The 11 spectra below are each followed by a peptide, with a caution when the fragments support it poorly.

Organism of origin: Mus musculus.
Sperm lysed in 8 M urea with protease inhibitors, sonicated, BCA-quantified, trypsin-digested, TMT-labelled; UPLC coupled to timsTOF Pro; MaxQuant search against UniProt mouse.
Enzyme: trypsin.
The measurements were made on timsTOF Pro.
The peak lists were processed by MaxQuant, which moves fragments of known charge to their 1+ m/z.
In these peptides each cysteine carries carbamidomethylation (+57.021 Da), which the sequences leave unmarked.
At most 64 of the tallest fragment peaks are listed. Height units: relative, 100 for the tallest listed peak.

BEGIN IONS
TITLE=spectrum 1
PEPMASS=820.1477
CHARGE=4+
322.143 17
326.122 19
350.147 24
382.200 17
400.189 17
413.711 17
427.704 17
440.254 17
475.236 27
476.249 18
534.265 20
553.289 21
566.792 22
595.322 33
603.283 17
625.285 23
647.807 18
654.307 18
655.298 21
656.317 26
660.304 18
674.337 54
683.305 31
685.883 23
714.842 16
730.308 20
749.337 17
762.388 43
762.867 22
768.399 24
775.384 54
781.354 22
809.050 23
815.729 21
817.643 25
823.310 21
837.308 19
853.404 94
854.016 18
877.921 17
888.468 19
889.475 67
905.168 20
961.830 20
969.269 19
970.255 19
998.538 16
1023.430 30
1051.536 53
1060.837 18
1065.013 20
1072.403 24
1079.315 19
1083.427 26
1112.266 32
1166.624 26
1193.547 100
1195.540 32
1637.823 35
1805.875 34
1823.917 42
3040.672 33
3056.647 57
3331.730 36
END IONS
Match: VASLSHEEPQDVYWLAQCLYLTAQYHR (highly likely)
Identified fragments:
- 440.254: b5-H2O
- 475.236: y3
- 595.322: b6
- 654.307: y10-NH3^2+
- 674.337: y5
- 762.388: y12^2+
- 775.384: y6
- 809.050: y19^3+
- 853.404: b8
- 877.921: b15^2+
- 888.468: y7
- 1051.536: y8
- 1193.547: b11
- 1195.540: b20^2+
- 1805.875: y14-NH3

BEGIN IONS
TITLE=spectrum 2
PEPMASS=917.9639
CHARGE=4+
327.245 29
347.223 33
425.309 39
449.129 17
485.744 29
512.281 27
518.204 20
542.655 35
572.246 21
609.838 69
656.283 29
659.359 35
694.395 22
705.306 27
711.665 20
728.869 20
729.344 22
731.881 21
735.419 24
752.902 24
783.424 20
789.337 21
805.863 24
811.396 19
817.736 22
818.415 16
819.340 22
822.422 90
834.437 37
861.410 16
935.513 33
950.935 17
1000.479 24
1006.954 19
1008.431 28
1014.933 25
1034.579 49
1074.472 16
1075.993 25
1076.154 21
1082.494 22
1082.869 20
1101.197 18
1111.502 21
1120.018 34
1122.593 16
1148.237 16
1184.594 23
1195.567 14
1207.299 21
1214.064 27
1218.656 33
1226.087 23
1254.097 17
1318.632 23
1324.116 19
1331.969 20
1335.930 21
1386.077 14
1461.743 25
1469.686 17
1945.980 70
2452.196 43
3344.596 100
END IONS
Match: VLIVDWDVHHGQGTQFIFDQDPSVLYFSIHR (highly likely)
Identified fragments:
- 425.309: b4
- 609.838: y10^2+
- 659.359: y5
- 728.869: b13^2+
- 817.736: b21^3+
- 822.422: y6
- 935.513: y7
- 1034.579: y8
- 1218.656: y10
- 1226.087: b21^2+
- 1461.743: y12
- 1945.980: b17

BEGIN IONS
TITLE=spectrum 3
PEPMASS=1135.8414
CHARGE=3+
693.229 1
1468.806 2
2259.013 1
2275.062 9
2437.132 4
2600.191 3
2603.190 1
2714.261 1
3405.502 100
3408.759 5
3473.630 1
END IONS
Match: SCGLCDLYYPCCLCDYKLYCLRPSLR (about even)
Identified fragments:
- 693.229: b6
- 1468.806: y11
- 2437.132: y18
- 2600.191: y19
- 3405.502: precursor

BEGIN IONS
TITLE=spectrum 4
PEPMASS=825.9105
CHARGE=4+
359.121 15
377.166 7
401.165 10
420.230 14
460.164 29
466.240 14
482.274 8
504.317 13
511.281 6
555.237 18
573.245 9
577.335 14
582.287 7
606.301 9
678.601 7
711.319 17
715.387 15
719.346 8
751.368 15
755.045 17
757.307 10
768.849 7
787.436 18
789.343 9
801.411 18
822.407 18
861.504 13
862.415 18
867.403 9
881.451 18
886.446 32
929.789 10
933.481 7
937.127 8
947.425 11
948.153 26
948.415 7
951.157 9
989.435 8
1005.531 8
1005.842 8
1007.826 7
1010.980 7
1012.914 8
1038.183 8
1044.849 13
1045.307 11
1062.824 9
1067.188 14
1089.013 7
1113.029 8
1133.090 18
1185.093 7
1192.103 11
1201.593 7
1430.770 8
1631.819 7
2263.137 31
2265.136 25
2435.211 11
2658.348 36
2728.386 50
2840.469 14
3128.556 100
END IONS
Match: TADGDLAGTVHPQLQDHDFEPLRPGEPIFK (highly likely)
Identified fragments:
- 401.165: internal DGDL
- 460.164: b5
- 504.317: y4
- 555.237: b6-H2O
- 573.245: b6
- 577.335: y10^2+
- 582.287: internal PQLQD
- 715.387: y12^2+
- 719.346: internal PQLQDH
- 755.045: y19^3+
- 787.436: y7
- 886.446: y23^3+
- 1067.188: y29^3+
- 1192.103: y20-NH3^2+
- 2263.137: y19
- 2728.386: y24
- 3128.556: y28

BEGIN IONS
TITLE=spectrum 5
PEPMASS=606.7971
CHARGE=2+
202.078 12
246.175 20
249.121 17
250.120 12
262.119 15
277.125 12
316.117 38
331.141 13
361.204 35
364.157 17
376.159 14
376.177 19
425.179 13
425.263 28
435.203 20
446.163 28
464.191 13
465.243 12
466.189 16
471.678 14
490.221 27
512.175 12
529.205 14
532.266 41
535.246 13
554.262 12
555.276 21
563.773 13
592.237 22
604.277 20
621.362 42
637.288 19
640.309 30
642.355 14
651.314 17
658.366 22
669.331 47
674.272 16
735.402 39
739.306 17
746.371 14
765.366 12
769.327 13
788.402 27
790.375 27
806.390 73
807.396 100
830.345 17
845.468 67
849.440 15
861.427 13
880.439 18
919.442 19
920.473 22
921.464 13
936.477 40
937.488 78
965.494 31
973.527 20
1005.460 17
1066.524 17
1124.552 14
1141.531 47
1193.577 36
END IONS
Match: FESNNFLDVK (almost certain)
Identified fragments:
- 249.121: a2
- 361.204: y3
- 592.237: b5
- 621.362: y5
- 735.402: y6
- 739.306: b6
- 849.440: y7
- 919.442: y8-NH3
- 936.477: y8

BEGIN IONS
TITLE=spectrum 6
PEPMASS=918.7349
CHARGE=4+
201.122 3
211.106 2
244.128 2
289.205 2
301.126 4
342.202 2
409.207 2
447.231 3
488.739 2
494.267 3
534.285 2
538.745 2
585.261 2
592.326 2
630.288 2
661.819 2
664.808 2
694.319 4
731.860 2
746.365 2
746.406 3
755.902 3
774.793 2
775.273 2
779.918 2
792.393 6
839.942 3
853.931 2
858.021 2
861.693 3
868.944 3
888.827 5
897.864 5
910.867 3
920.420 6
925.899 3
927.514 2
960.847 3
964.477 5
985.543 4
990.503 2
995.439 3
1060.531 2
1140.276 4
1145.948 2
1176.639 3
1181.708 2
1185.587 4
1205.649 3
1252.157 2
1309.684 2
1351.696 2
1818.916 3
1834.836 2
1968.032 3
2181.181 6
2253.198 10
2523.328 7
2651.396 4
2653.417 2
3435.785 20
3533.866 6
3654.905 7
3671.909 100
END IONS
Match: HVGDLGNVTAGKDGVANVSIEDRVISLSGEHSIIGR (about even)
Identified fragments:
- 447.231: b9^2+
- 792.393: b8
- 960.847: y28^3+
- 964.477: b10
- 1145.948: y34^3+
- 1968.032: y18
- 2181.181: y20
- 2523.328: y24
- 2651.396: y25
- 3435.785: y34
- 3671.909: precursor

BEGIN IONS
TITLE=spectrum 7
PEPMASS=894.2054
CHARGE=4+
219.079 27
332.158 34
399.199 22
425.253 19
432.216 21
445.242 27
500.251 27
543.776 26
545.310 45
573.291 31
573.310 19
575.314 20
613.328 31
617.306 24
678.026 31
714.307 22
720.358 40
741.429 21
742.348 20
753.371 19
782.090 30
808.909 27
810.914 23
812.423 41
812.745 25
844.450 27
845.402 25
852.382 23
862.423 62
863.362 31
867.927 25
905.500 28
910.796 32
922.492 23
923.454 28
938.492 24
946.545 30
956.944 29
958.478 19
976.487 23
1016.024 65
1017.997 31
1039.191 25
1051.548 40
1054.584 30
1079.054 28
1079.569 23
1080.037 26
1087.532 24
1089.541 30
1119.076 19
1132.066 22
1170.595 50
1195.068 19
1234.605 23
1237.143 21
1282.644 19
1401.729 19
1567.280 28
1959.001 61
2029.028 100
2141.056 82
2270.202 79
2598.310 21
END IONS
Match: M[Oxidation]ALLQMATVEEAIQALIDLHNYNLGENHHLR (highly likely)
Identified fragments:
- 219.079: b2
- 332.158: b3
- 445.242: b4
- 545.310: a5
- 573.310: b5
- 808.909: y13^2+
- 845.402: y7-NH3
- 862.423: y7
- 958.478: b9-NH3
- 1079.054: y18^2+
- 1087.532: b10-NH3
- 1089.541: y9
- 1234.605: y10-H2O
- 2029.028: y17
- 2270.202: y19

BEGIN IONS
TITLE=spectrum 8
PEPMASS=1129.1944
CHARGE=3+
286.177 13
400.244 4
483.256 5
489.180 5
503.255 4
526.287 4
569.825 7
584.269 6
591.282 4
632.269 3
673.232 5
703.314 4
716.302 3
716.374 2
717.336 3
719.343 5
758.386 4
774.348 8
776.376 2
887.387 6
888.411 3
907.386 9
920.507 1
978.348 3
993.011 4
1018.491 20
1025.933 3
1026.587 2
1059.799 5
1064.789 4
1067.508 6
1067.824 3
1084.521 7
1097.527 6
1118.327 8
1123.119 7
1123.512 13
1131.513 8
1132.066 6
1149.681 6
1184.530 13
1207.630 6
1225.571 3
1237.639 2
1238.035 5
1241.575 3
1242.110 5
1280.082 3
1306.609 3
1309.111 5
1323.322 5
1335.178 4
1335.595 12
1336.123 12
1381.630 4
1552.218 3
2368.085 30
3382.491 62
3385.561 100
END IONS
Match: SVVTDSQGMLIPLMTPSGHPVCNAESWGDSGR (about even)
Identified fragments:
- 286.177: b3
- 717.336: b7
- 887.387: b9-H2O
- 1018.491: b10
- 1123.512: precursor-NH3^3+
- 1306.609: y24^2+
- 2368.085: y22
- 3385.561: precursor

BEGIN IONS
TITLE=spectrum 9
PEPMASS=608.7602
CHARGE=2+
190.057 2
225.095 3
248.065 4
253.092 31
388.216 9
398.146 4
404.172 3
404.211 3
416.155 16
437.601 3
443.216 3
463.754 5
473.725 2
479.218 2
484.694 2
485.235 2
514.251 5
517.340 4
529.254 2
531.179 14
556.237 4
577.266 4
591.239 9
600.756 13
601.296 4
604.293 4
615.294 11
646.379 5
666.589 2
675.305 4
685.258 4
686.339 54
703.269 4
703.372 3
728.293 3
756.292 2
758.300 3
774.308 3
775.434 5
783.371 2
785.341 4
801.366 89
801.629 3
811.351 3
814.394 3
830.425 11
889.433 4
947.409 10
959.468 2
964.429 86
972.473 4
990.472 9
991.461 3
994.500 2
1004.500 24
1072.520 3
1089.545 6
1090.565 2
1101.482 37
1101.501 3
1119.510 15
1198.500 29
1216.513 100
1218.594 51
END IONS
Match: DHYDATAMHR (almost certain)
Identified fragments:
- 225.095: a2
- 253.092: b2
- 398.146: b3-H2O
- 416.155: b3
- 443.216: y3
- 514.251: y4
- 531.179: b4
- 615.294: y5
- 685.258: b6-H2O
- 686.339: y6
- 703.269: b6
- 756.292: b7-H2O
- 774.308: b7
- 801.366: y7
- 947.409: y8-NH3
- 964.429: y8
- 1101.482: y9
- 1216.513: precursor

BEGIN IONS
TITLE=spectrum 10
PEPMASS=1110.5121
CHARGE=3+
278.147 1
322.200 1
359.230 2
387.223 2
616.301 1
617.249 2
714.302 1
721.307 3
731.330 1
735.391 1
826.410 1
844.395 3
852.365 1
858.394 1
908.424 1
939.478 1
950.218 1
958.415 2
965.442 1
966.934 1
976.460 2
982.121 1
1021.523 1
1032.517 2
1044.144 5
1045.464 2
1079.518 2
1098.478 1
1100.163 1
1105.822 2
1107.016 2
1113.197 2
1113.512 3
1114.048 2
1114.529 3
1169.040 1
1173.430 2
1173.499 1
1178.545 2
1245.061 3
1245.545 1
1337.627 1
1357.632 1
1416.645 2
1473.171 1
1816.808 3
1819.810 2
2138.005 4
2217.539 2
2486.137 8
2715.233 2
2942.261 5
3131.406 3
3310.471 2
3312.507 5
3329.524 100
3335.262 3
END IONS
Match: VTSVNDDIMESPLLTCICEMISSTNEDKK (highly likely)
Identified fragments:
- 359.230: a4
- 387.223: b4
- 616.301: b6
- 714.302: b7-NH3
- 721.307: y12^2+
- 731.330: b7
- 826.410: b8-H2O
- 844.395: b8
- 908.424: y8
- 958.415: b9-NH3
- 1021.523: y9
- 1113.512: y19^2+
- 1169.040: y20-H2O^2+
- 1173.499: b11-H2O
- 1357.632: y23^2+
- 2486.137: y21
- 3329.524: precursor

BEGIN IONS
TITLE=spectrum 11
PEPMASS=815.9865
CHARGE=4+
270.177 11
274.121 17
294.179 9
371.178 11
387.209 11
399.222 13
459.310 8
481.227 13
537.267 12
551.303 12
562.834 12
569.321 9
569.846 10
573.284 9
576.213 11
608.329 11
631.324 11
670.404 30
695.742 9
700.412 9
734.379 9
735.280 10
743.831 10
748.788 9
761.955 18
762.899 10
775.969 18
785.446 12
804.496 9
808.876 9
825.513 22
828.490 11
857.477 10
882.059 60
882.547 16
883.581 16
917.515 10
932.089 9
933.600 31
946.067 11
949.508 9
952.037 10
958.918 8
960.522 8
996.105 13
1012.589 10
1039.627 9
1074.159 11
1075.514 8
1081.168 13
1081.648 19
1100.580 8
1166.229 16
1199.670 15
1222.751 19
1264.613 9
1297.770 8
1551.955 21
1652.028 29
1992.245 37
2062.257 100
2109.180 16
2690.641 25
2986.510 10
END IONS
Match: MAALWPFLGIVAEVLVLVTIIFIYEKRR (highly likely)
Identified fragments:
- 274.121: b3
- 387.209: b4
- 459.310: y3
- 562.834: y8^2+
- 573.284: b5
- 775.969: y12^2+
- 825.513: y13^2+
- 882.059: y14^2+
- 958.918: y24^3+
- 996.105: y16^2+
- 1081.168: y18^2+
- 1100.580: b10
- 1166.229: y20^2+
- 1199.670: b11
- 1222.751: y21^2+
- 2062.257: y17